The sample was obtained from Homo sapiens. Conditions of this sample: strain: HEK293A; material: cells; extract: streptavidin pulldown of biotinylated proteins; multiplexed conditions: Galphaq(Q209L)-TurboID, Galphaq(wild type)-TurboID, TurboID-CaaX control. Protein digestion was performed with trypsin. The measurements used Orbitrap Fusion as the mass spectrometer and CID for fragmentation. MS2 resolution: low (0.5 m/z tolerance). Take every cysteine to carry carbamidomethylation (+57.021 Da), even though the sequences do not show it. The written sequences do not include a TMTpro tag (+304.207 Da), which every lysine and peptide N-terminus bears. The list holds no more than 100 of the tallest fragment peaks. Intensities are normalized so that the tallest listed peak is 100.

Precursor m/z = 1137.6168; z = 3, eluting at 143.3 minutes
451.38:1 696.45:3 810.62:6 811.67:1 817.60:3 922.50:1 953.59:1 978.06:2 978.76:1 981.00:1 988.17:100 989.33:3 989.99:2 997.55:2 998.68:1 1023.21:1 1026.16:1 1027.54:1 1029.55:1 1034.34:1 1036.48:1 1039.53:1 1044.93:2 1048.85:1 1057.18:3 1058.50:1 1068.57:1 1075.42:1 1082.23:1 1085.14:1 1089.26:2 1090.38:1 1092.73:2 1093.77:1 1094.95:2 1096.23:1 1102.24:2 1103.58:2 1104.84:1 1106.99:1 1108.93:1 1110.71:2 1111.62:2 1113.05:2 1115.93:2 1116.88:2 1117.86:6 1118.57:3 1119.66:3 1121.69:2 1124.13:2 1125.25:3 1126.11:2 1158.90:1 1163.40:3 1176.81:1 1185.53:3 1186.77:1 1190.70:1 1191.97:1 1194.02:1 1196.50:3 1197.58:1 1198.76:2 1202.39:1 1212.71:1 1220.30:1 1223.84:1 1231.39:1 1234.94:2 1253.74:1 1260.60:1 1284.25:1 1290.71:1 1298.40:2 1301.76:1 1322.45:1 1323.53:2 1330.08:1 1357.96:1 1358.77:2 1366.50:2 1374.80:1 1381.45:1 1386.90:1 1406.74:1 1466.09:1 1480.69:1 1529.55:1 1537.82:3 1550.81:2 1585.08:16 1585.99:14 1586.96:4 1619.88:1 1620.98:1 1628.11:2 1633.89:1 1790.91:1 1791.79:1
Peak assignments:
mz,ion
1196.50,b8
696.45,y4
817.60,b12++
1163.40,y20-H2O++
1057.18,b17++
1197.58,b8 isotope
Leading candidate: SATLLYDQPLQVFTGSSSSSDLISGTK (0.90)
Mods: only the fixed ones
Molecular formula: C138[13C]14H246N32[15N]4O51
Theoretical neutral mass: 3409.8114 Da
Precursor error: +5.0 ppm
Matched intensity: 5%
Cleavages seen: 4 of 26
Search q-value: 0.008
Organism: Homo sapiens
Measured neutral mass: 3409.829 Da